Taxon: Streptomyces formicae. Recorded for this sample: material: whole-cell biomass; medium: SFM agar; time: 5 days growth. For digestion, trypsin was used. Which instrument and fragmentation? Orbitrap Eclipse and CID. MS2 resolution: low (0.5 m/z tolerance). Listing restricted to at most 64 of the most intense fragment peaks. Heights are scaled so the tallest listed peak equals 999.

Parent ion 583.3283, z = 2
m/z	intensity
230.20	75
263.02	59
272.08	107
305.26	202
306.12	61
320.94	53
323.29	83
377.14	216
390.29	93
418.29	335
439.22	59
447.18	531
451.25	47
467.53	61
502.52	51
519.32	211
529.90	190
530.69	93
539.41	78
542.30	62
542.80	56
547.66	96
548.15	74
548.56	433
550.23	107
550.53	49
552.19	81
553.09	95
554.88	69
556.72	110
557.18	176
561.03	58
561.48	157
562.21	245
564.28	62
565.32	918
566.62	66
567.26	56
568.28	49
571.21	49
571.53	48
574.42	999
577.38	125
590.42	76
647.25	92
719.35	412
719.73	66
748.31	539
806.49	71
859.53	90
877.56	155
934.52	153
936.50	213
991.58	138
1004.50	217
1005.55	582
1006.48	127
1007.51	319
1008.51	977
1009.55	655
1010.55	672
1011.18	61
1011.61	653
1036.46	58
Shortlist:
1. [+304.2071]-LTAESAGGR (99%)
Formula: C42[13C]7H85N13[15N]2O17
Matched intensity: 30%
Bond coverage: 8 of 8
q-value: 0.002
From protein: Magnesium and cobalt efflux protein CorC (KY5_2656c, A0A291Q8C5)
Location: 402-410
Taxon: Streptomyces formicae
Measured neutral mass: 1164.642 Da
Order not shown by the fragments: none
Annotation:
230.20	75	?
263.02	59	?
272.08	107	y3-NH3
305.26	202	?
306.12	61	?
320.94	53	?
323.29	83	?
377.14	216	?
390.29	93	a1
418.29	335	b1
439.22	59	?
447.18	531	y5
451.25	47	?
467.53	61	?
502.52	51	?
519.32	211	b2
529.90	190	?
530.69	93	?
539.41	78	?
542.30	62	?
542.80	56	?
547.66	96	?
548.15	74	?
548.56	433	?
550.23	107	?
550.53	49	?
552.19	81	?
553.09	95	?
554.88	69	?
556.72	110	?
557.18	176	?
561.03	58	?
561.48	157	?
562.21	245	?
564.28	62	?
565.32	918	?
566.62	66	?
567.26	56	?
568.28	49	?
571.21	49	?
571.53	48	?
574.42	999	p-H2O++
577.38	125	?
590.42	76	b3
647.25	92	y7
719.35	412	b4
719.73	66	?
748.31	539	y8
806.49	71	b5
859.53	90	b6-H2O
877.56	155	b6
934.52	153	b7
936.50	213	?
991.58	138	b8
1004.50	217	?
1005.55	582	?
1006.48	127	?
1007.51	319	?
1008.51	977	?
1009.55	655	?
1010.55	672	?
1011.18	61	?
1011.61	653	?
1036.46	58	?